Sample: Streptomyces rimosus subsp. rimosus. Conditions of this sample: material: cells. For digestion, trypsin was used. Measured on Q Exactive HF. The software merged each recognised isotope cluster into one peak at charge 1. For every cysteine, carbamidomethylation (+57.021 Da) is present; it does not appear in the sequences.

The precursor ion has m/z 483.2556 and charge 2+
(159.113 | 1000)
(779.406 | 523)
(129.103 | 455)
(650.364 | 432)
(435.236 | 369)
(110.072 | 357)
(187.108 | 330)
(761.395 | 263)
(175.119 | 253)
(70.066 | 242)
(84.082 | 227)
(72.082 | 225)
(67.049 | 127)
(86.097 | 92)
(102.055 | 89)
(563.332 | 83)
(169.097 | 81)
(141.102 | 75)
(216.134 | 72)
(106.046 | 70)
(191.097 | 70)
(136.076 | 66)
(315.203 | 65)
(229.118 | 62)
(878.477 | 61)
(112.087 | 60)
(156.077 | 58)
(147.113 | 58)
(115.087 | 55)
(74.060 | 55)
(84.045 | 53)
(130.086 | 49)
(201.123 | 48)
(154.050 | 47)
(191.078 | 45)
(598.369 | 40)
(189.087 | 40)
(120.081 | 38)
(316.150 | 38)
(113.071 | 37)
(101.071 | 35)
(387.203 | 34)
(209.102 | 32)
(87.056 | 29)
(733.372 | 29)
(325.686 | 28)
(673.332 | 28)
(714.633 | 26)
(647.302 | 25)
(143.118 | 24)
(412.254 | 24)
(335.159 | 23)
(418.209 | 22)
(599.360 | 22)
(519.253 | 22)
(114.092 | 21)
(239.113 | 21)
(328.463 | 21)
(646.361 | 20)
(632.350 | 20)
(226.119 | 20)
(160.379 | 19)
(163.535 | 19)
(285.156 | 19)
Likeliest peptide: SVESKPYR (confidence 0.99)
Modifications: none | Chemical formula: C42H68N12O14 | Monoisotopic mass: 964.4978 Da | Bonds covered: 6 of 7 | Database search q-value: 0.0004 | Neutral mass: 964.497 Da | Stretches of unproven order: P6-Y7
Assigned peaks: 70.066 -> imm(P), 72.082 -> imm(V), 84.045 -> imm(E-H2O), 84.082 -> imm(K-NH3), 102.055 -> imm(E), 112.087 -> imm(R-NH3), 136.076 -> imm(Y), 159.113 -> a2, 169.097 -> b2-H2O, 175.119 -> y1, 187.108 -> b2, 201.123 -> internal VE-CO, 216.134 -> internal SK, 229.118 -> internal VE, 316.150 -> b3, 325.686 -> y5++, 418.209 -> y3-NH3, 435.236 -> y3, 563.332 -> y4, 632.350 -> y5-H2O, 650.364 -> y5, 761.395 -> y6-H2O, 779.406 -> y6, 878.477 -> y7